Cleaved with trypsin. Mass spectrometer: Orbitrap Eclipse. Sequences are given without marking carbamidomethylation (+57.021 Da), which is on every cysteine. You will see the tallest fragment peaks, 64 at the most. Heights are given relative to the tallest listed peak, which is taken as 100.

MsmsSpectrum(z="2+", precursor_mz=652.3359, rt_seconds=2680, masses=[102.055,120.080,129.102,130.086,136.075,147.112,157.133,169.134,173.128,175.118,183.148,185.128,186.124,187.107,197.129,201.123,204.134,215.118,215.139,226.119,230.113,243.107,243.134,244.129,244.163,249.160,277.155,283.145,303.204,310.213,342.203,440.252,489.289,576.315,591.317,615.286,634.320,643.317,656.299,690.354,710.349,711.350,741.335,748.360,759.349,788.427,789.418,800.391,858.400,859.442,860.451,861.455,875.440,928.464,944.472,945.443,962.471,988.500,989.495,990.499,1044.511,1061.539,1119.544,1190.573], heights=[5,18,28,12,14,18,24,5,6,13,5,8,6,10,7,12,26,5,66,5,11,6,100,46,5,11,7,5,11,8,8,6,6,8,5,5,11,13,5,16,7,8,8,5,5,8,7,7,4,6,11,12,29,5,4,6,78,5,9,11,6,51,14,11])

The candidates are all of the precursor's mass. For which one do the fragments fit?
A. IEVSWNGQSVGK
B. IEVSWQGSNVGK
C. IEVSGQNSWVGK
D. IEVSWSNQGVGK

Answer: C
Looking at matched b and y ions, we get 9 for A, 10 for B, 12 for C and 9 for D.

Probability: 99%
Identified fragments:
147.112  y1
204.134  y2
303.204  y3
489.289  y4
576.315  y5
690.354  y6
875.440  y8
962.471  y9
1061.539  y10
1190.573  y11
243.134  b2
342.203  b3
129.102  y1-H2O
130.086  y1-NH3
186.124  y2-H2O
187.107  y2-NH3
800.391  y7-H2O
858.400  y8-NH3
944.472  y9-H2O
945.443  y9-NH3
1044.511  y10-NH3
710.349  b7-H2O
215.139  a2
226.119  internal-VSG-H2O
244.129  internal-VSG
102.055  imm. E